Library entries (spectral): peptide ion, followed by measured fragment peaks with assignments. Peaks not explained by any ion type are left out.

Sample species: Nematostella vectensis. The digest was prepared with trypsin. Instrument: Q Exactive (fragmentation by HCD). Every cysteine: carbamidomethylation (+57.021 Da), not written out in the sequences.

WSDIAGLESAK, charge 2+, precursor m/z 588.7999
#1 [84.045,15] E-H2O immonium
#2 [84.081,19] K-NH3 immonium
#3 [86.097,100] L/I immonium
#4 [102.055,15] E immonium
#5 [129.102,34] y1-H2O
#6 [147.113,18] y1
#7 [159.092,48] W immonium
#8 [200.139,15] y2-H2O
#9 [604.331,15] y6
#10 [675.366,24] y7
#11 [903.481,12] y9
#12 [990.508,11] y10
Est. probability: 99%